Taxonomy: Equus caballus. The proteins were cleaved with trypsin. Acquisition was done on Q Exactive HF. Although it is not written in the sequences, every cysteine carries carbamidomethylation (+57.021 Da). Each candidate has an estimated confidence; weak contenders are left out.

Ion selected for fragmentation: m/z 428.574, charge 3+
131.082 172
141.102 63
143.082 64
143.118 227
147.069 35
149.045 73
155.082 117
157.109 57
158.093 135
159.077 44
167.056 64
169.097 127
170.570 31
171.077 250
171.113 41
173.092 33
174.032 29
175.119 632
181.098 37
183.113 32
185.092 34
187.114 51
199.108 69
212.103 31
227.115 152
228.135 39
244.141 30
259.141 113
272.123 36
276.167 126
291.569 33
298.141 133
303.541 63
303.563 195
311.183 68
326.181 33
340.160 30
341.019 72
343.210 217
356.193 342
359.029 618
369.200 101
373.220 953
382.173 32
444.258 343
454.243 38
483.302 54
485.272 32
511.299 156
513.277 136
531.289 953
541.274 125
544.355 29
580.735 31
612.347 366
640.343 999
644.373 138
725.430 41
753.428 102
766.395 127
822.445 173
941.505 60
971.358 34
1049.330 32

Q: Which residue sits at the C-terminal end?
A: Arginine [R].

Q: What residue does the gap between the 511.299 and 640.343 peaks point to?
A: A gap of 129.044 fits glutamine (Q) with deamidation, residue mass 129.043.

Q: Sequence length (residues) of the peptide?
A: A total of 12 residues.

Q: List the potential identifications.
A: VSRPAQ(deam)LSAPTR, probability 0.99

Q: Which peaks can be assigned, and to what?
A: 640.343 is b6; 373.220 is y3; 531.289 is y5; 175.119 is y1; 612.347 is a6; 444.258 is y4; 356.193 is y3-17; 343.210 is b3; 822.445 is b8-18; 131.082 is int. SA-28; 511.299 is b5; 644.373 is y6; 513.277 is y5-18; 158.093 is y1-17; 298.141 is int. PAQ(deam); 169.097 is b2-18; 276.167 is y2; 259.141 is y2-17; 753.428 is b7; 199.108 is int. PT; 941.505 is y9; 157.109 is y1-18; 483.302 is a5; 187.114 is y3^2; 159.077 is int. SA; 725.430 is a7; 171.113 is int. PT-28; 454.243 is int. RPAQ(deam); 181.098 is int. PT-18; 326.181 is b3-17; 244.141 is int. SR